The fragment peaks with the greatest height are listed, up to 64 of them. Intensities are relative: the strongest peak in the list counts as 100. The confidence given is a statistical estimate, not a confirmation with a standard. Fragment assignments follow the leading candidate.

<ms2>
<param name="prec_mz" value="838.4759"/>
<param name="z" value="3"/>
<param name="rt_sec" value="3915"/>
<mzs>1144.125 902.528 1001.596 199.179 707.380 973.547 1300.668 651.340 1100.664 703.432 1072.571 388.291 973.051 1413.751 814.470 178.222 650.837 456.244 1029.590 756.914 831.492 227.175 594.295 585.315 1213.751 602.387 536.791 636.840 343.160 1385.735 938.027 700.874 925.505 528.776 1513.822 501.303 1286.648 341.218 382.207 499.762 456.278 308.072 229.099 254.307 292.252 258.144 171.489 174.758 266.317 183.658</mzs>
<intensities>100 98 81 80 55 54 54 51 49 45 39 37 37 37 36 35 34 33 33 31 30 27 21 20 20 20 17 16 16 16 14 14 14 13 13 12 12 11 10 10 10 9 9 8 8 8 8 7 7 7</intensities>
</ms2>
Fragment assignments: y3 +KLK 388.291, y5 +VD 602.387, y6 +T 703.432, y7 +Q 831.492, y8 +A 902.528, y9 +V 1001.596, y9++ 501.303, y10 +V 1100.664, y11 +I 1213.751, y17++ 973.051, y18++ +L 1029.590, y20++ +ND 1144.125, b2 +II 227.175, b3 +N 341.218, b4 +D 456.244, b8 925.505, b9 +F 1072.571, b9++ 536.791, b10++ +P 585.315, b11 +M 1300.668, b11++ 650.837, b12 +I 1413.751, b12++ 707.380, b13++ +V 756.914, y7-NH3 814.470, a2 199.179, internal PM 229.099, internal IND 343.160, internal VDKL 456.278, b11++ isotope 651.340, y17++ isotope 973.547
Peptide call: IINDLAERFPMIVVAQTVDKLK
ID confidence: high, 99%
Runners-up: none close
Modified residues: none
Molecular formula: C114H193N29O32S
Mass error: -1.1 ppm
Explained intensity: 83%
Backbone bonds with an ion: 15 of 21
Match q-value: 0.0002

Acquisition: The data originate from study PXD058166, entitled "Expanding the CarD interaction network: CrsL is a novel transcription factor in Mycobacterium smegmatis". The sample was prepared from Mycolicibacterium smegmatis. Sample conditions: material: cells; genotype: CarD-FLAG; treatment: anhydrotetracycline induction; dose: 1 ng/mL anhydrotetracycline; time: exponential phase (6 h); medium: Middlebrook 7H9 with 0.2% glycerol and 0.05% Tween 80; extract: anti-FLAG immunoprecipitation eluate. Digest: trypsin. The fragmentation method was HCD, and the measurements were made on Orbitrap Fusion Lumos.